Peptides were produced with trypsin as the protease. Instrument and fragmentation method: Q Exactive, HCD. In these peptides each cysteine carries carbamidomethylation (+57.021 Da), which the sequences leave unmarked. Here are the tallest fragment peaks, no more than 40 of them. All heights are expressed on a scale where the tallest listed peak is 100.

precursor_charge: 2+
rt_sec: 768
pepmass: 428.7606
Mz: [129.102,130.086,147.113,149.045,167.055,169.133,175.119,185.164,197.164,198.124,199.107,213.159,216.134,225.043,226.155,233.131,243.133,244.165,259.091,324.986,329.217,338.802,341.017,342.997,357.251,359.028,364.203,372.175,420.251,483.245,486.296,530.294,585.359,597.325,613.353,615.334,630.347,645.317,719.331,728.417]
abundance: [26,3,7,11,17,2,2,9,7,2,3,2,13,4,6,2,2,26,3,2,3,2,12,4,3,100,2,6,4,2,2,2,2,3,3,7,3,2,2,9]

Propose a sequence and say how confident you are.
KIEELPK (firm)

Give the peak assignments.
129.102 -> y1-18; 130.086 -> y1-17; 147.113 -> y1; 226.155 -> y2-18; 244.165 -> y2; 357.251 -> y3; 372.175 -> int IEE; 420.251 -> precursor-17(2+); 483.245 -> b4-17; 486.296 -> y4; 585.359 -> a5; 597.325 -> y5-18; 613.353 -> b5; 615.334 -> y5; 728.417 -> y6

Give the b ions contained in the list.
b5.

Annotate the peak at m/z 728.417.
The peak at m/z 728.417 is the ion y6, which here means the last 6 residues (IEELPK), charge 1+.